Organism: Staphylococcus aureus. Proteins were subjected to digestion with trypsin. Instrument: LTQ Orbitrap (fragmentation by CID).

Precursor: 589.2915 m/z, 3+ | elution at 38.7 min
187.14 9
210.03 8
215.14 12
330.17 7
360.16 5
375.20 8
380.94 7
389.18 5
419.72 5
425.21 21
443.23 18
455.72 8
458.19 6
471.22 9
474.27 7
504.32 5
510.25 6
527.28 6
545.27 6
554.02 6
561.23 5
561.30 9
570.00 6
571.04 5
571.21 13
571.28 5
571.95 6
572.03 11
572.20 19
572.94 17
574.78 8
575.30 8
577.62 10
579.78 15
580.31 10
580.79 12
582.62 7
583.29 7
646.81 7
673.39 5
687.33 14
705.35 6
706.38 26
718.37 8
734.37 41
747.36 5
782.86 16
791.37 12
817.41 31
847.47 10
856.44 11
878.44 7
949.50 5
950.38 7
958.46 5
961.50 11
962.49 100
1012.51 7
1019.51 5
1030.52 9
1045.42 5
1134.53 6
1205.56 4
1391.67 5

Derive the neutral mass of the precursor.
From (m/z − 1.00728) × 3 we get 1764.853 Da.

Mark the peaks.
internal ESI	330.17
y(3)	375.20
y(8)^2	455.72
y(4)	474.27
b(6)	527.28
y(5)	561.30
p-H2O^3	583.29
y(13)^2	705.35
y(7)	747.36
y(15)-NH3^2	782.86
y(15)^2	791.37
b(16)^2	817.41
b(9)	856.44
b(10)	1019.51
b(11)	1134.53
b(12)	1205.56
b(14)	1391.67

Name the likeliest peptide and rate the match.
ALGDAVESIYDASVNKN (confident, 99%)

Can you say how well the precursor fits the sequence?
The calculated value is m/z 589.2916, and the resulting error is -0.2 ppm.

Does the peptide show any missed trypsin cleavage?
n = 1; after K16.

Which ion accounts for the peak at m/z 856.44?
m/z 856.44 represents b(9), namely the first 9 residues (ALGDAVESI), charge 1+.